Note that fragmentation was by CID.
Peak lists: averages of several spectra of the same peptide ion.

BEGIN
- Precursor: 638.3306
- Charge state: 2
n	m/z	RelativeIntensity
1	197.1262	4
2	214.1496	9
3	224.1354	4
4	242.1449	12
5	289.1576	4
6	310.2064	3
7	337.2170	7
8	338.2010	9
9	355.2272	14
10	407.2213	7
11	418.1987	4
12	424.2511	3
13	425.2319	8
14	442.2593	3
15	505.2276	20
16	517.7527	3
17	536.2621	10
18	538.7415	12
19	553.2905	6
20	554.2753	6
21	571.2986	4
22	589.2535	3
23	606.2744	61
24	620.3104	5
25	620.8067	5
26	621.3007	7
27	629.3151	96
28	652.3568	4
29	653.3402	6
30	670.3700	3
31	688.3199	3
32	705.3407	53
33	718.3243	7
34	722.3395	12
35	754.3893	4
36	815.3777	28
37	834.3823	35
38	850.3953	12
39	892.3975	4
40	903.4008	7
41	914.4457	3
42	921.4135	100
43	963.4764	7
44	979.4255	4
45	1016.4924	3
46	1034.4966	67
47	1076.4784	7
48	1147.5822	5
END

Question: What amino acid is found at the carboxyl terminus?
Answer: Arginine, symbol R.

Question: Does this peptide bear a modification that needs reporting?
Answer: No, nothing to report.

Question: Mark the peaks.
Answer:
289.1576: y2
418.1987: y3
505.2276: y4
606.2744: y5
705.3407: y6
834.3823: y7
921.4135: y8
1034.4966: y9
517.7527: y9^2
1147.5822: y10
242.1449: b2
355.2272: b3
442.2593: b4
571.2986: b5
670.3700: b6
589.2535: y5-17
688.3199: y6-17
903.4008: y8-18
1016.4924: y9-18
224.1354: b2-18
337.2170: b3-18
338.2010: b3-17
424.2511: b4-18
425.2319: b4-17
553.2905: b5-18
554.2753: b5-17
652.3568: b6-18
653.3402: b6-17
754.3893: b7-17
214.1496: a2
629.3151: precursor-18^2

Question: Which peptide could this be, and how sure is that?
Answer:
  QLISEVTSENR - 0.99

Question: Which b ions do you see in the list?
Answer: b2, b3, b4, b5 and b6.

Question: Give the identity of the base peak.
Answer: It is y8 at m/z 921.4135: the last 8 residues (SEVTSENR), charge 1+.